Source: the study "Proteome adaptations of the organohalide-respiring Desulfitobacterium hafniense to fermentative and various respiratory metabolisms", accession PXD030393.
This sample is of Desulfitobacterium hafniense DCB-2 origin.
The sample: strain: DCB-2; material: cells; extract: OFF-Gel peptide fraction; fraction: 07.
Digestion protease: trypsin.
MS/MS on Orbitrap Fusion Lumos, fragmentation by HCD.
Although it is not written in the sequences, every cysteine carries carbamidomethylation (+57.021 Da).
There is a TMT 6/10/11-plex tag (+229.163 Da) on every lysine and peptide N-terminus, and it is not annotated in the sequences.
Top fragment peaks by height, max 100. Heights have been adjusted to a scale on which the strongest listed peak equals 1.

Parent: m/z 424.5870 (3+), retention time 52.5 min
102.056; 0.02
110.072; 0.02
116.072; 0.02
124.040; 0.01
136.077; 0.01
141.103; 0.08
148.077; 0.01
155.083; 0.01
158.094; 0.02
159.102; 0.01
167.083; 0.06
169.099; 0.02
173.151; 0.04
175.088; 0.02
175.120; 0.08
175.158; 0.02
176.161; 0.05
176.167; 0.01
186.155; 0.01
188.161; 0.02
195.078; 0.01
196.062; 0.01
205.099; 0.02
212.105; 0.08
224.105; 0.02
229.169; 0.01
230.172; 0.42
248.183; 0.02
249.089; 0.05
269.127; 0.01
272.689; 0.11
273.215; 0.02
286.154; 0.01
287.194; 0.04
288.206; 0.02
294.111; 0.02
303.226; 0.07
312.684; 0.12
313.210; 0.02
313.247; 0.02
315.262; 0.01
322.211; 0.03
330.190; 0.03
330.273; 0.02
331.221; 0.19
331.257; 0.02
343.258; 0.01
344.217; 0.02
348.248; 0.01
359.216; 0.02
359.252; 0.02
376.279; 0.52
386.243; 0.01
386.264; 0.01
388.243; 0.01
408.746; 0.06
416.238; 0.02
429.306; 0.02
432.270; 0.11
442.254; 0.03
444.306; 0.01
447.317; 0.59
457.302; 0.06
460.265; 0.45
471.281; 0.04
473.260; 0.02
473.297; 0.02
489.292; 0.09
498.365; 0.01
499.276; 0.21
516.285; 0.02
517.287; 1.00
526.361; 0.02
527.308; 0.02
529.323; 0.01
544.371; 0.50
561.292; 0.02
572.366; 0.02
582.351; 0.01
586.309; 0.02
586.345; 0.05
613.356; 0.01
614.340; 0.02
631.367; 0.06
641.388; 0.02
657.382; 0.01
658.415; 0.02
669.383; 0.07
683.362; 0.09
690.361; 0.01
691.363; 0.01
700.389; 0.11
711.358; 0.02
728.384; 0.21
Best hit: TEGPNPAK (secure, 99%)
Modifications: only the fixed ones
Formula: C50[13C]8H96N12[15N]2O17
Calculated monoisotopic mass: 1270.7287 Da
Precursor error: +8.2 ppm
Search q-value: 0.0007
Taxon: Desulfitobacterium hafniense
Measured neutral mass: 1270.739 Da
Order not shown by the fragments: none
Labelled peaks: {"b3": 517.287, "y2": 447.317, "y1": 376.279, "y3": 544.371, "b2": 460.265, "tag ion": 230.172, "b5": 728.384, "b3-H2O": 499.276, "b1": 331.221, "y3++": 272.689, "a5": 700.389, "a2": 432.270, "a3": 489.292, "int(PN)": 212.105, "int(PA-CO)": 141.103, "a1": 303.226, "a4": 586.345, "b2-H2O": 442.254, "b5-NH3": 711.358, "y3-H2O": 526.361, "y4-NH3": 641.388, "y2-H2O": 429.306, "b4": 614.340, "int(PA)": 169.099, "y4": 658.415, "y1-NH3": 359.252, "Imm-E": 102.056, "int(GP)": 155.083, "int(GPN)": 269.127}